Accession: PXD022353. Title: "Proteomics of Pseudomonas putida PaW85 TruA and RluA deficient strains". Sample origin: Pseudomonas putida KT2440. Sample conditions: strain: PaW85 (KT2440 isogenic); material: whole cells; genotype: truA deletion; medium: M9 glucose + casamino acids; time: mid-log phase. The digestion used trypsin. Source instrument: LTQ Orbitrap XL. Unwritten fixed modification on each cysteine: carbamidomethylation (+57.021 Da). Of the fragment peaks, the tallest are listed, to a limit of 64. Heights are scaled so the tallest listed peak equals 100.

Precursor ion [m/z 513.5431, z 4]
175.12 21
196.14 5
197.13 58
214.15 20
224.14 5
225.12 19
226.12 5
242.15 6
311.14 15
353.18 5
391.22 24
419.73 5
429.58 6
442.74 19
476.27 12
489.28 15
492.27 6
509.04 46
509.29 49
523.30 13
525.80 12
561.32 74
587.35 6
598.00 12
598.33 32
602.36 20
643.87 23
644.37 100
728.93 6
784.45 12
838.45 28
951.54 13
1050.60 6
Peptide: QLQPQGIHVVIGHGAELVR
Estimated probability: 99%
Competing matches: nothing close
Formula: C91H151N29O25; Monoisotopic mass: 2050.1436 Da; Precursor mass error: -0.1 ppm; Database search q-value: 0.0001; Protein match: Bifunctional protein GlmU (glmU, Q88BX6); Species: Pseudomonas putida; Precursor neutral mass: 2050.143 Da
Identified fragments: 175.12 -> y1, 214.15 -> a2, 224.14 -> b2-18, 225.12 -> b2-17, 226.12 -> internal QP, 242.15 -> b2, 353.18 -> b3-17, 391.22 -> y7^2, 419.73 -> y8^2, 429.58 -> y12^3, 442.74 -> b8-18^2, 476.27 -> y9^2, 492.27 -> b9-18^2, 509.04 -> precursor-18^4, 509.29 -> precursor-17^4, 525.80 -> y10^2, 561.32 -> y16^3, 587.35 -> y5, 643.87 -> y12^2, 644.37 -> y6, 728.93 -> y14^2, 784.45 -> y15-17^2, 838.45 -> y8, 951.54 -> y9, 1050.60 -> y10